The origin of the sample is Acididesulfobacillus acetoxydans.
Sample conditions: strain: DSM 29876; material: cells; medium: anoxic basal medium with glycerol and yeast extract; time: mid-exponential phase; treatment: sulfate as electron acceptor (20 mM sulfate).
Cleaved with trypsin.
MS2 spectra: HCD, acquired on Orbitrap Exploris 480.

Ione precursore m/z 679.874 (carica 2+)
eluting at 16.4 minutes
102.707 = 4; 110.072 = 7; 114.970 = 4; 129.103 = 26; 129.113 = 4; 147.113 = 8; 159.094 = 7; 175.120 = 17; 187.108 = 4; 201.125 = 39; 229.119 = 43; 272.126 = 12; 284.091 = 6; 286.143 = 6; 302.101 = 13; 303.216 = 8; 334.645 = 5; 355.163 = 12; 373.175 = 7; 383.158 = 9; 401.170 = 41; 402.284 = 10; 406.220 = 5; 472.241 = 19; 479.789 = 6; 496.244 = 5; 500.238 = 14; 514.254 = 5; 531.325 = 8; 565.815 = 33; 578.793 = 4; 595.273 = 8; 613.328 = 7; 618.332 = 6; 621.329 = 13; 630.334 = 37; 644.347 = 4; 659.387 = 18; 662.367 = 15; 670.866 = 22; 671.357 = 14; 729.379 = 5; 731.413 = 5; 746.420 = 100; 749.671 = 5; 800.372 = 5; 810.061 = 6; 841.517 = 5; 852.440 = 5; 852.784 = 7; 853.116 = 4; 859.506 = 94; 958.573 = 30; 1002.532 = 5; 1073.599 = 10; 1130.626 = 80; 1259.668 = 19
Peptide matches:
1. VEGDVISQEVRK 99%
Mods: none
Calculated mass: 1357.7201 Da
Cleavages seen: 11 of 11
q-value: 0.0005
Termini: one end was not made by the enzyme
Order taken from the database: none
Annotation: 129.10: y1-H2O | 129.11: imm(R) | 147.11: y1 | 201.13: a2 | 229.12: b2 | 272.13: int GDV | 284.09: int EGD-H2O | 286.14: b3 | 302.10: int EGD | 303.22: y2 | 373.18: a4 | 383.16: b4-H2O | 401.17: b4 | 402.28: y3 | 472.24: a5 | 479.79: y8²⁺ | 500.24: b5 | 531.33: y4 | 565.82: y10²⁺ | 613.33: b6 | 621.33: y11-H2O²⁺ | 630.33: y11²⁺ | 659.39: y5 | 670.87: p-H2O²⁺ | 671.36: p-NH3²⁺ | 746.42: y6 | 859.51: y7 | 958.57: y8 | 1073.60: y9 | 1130.63: y10 | 1259.67: y11